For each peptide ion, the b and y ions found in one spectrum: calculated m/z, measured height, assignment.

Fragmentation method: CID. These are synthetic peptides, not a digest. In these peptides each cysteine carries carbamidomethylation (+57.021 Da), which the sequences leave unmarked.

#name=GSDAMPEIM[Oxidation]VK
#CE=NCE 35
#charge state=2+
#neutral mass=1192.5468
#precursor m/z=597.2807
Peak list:
260.088 / 1 b3+
331.125 / 5 b4+
393.217 / 3 y3+
462.165 / 44 b5+
525.254 / 2 y9++
559.218 / 1 b6+
732.396 / 100 y6+
801.345 / 3 b8+
863.437 / 12 y7+
934.474 / 2 y8+
948.380 / 1 b9+
1047.448 / 2 b10+
END

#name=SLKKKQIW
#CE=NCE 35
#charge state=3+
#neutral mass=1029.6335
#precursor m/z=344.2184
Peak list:
201.123 / 11 b2+
205.097 / 35 y1+
287.671 / 1 y4++
293.208 / 4 b5++
318.181 / 2 y2+
329.218 / 93 b3+
351.719 / 1 y5++
357.237 / 8 b6++
413.779 / 100 b7++
415.766 / 54 y6++
446.240 / 3 y3+
457.313 / 1 b4+
472.308 / 18 y7++
574.335 / 1 y4+
585.408 / 1 b5+
702.430 / 2 y5+
END

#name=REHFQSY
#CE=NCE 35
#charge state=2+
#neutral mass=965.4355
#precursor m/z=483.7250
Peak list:
182.081 / 15 y1+
269.113 / 49 y2+
286.151 / 10 b2+
341.153 / 3 y5++
349.672 / 82 b5++
393.188 / 100 b6++
397.172 / 10 y3+
405.674 / 6 y6++
423.210 / 44 b3+
544.240 / 9 y4+
570.278 / 40 b4+
681.299 / 5 y5+
698.337 / 72 b5+
785.369 / 6 b6+
END

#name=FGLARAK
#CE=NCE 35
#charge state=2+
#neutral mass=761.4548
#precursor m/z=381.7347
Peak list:
147.113 / 6 y1+
205.097 / 47 b2+
218.150 / 4 y2+
273.163 / 11 b5++
279.690 / 49 y5++
308.682 / 62 b6++
318.181 / 17 b3+
374.251 / 17 y3+
445.288 / 100 y4+
545.319 / 8 b5+
558.372 / 69 y5+
615.394 / 79 y6+
616.357 / 34 b6+
END

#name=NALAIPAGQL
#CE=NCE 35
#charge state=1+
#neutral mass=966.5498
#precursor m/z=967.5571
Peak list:
299.171 / 2 b3+
317.182 / 1 y3+
370.208 / 5 b4+
483.293 / 7 b5+
485.272 / 100 y5+
598.356 / 13 y6+
651.382 / 2 b7+
669.393 / 5 y7+
708.404 / 3 b8+
782.477 / 4 y8+
836.462 / 27 b9+
END

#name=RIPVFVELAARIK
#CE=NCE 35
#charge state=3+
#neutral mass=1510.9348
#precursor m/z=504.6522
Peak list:
244.171 / 5 y4++
270.192 / 5 b2+
279.690 / 10 y5++
336.232 / 20 y6++
356.729 / 20 b6++
367.245 / 2 b3+
400.753 / 10 y7++
416.298 / 22 y3+
421.250 / 27 b7++
450.287 / 12 y8++
466.314 / 24 b4+
477.792 / 44 b8++
487.335 / 100 y4+
513.311 / 7 b9++
523.821 / 5 y9++
548.829 / 5 b10++
558.372 / 73 y5+
573.356 / 2 y10++
613.382 / 51 b5+
621.882 / 10 y11++
626.880 / 5 b11++
671.456 / 34 y6+
678.424 / 7 y12++
683.422 / 2 b12++
712.450 / 24 b6+
800.499 / 22 y7+
841.493 / 44 b7+
899.567 / 2 y8+
954.577 / 5 b8+
END

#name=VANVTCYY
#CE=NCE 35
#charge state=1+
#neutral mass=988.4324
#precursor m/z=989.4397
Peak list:
345.145 / 1 y2+
384.224 / 3 b4+
485.272 / 4 b5+
505.175 / 5 y3+
606.223 / 14 y4+
645.302 / 20 b6+
705.291 / 3 y5+
808.366 / 100 b7+
819.334 / 6 y6+
END

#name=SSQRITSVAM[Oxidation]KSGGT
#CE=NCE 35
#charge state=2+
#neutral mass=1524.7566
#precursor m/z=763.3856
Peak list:
449.235 / 21 y5+
459.231 / 7 b4+
572.315 / 14 b5+
596.271 / 14 y6+
603.319 / 21 b11++
646.835 / 71 b12++
667.308 / 50 y7+
673.363 / 36 b6+
675.346 / 7 b13++
676.354 / 14 y13++
703.856 / 14 b14++
719.870 / 7 y14++
853.408 / 14 y9+
859.463 / 100 b8+
930.500 / 71 b9+
1077.536 / 57 b10+
1205.631 / 14 b11+
END

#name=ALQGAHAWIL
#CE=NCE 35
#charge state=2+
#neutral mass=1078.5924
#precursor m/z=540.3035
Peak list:
185.128 / 5 b2+
245.186 / 23 y2+
313.187 / 4 b3+
320.184 / 5 y5++
355.703 / 8 y6++
370.208 / 1 b4+
384.214 / 3 y7++
418.214 / 16 b8++
431.265 / 5 y3+
441.246 / 5 b5+
448.243 / 19 y8++
474.756 / 100 b9++
502.302 / 4 y4+
504.785 / 2 y9++
578.305 / 3 b6+
639.361 / 3 y5+
649.342 / 5 b7+
710.398 / 2 y6+
767.420 / 11 y7+
835.421 / 62 b8+
895.478 / 6 y8+
948.505 / 36 b9+
END

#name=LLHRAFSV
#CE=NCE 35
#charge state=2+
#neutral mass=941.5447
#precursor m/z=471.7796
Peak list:
205.118 / 5 y2+
227.175 / 4 b2+
352.187 / 1 y3+
358.696 / 48 y6++
364.234 / 5 b3+
369.724 / 6 b6++
413.240 / 42 b7++
415.238 / 9 y7++
423.224 / 100 y4+
520.335 / 2 b4+
579.325 / 4 y5+
591.373 / 3 b5+
716.384 / 15 y6+
738.441 / 7 b6+
825.473 / 3 b7+
END

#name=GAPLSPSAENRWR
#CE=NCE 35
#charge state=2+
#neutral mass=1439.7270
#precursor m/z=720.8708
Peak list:
226.119 / 3 b3+
339.203 / 3 b4+
361.198 / 9 y2+
426.235 / 7 b5+
459.731 / 3 y7++
508.257 / 18 y8++
517.299 / 3 y3+
523.287 / 1 b6+
551.773 / 9 y9++
608.315 / 2 y10++
610.320 / 3 b7+
631.342 / 28 y4+
633.815 / 4 b12++
656.841 / 100 y11++
681.357 / 3 b8+
692.360 / 11 y12++
760.385 / 1 y5+
810.399 / 6 b9+
831.422 / 2 y6+
918.454 / 2 y7+
1015.507 / 22 y8+
1080.543 / 9 b11+
1102.539 / 7 y9+
1215.623 / 2 y10+
1266.623 / 11 b12+
1312.676 / 1 y11+
END

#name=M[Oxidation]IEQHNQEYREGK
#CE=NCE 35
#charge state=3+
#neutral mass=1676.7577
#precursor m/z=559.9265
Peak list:
204.134 / 10 y2+
261.127 / 8 b2+
326.674 / 7 y5++
390.169 / 7 b3+
449.198 / 3 b7++
455.225 / 3 y7++
489.278 / 1 y4+
512.246 / 10 y8++
513.719 / 5 b8++
518.228 / 4 b4+
580.776 / 11 y9++
644.805 / 12 y10++
652.341 / 7 y5+
655.287 / 3 b5+
709.326 / 100 y11++
737.823 / 36 b11++
765.868 / 10 y12++
766.333 / 14 b12++
769.330 / 1 b6+
781.384 / 5 y6+
909.442 / 1 y7+
END

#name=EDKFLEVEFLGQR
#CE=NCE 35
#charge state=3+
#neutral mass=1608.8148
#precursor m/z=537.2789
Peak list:
175.119 / 2 y1+
237.145 / 2 y4++
303.178 / 6 y2+
310.679 / 11 y5++
360.199 / 100 y3+
373.172 / 2 b3+
375.201 / 4 y6++
381.687 / 1 b6++
424.735 / 6 y7++
431.221 / 8 b7++
473.283 / 22 y4+
489.256 / 6 y8++
495.743 / 14 b8++
520.240 / 2 b4+
569.277 / 22 b9++
619.332 / 1 y10++
620.352 / 27 y5+
625.819 / 59 b10++
633.324 / 4 b5+
654.330 / 4 b11++
683.380 / 2 y11++
718.359 / 3 b12++
749.394 / 10 y6+
762.367 / 4 b6+
848.462 / 2 y7+
861.435 / 4 b7+
990.478 / 4 b8+
1137.546 / 4 b9+
END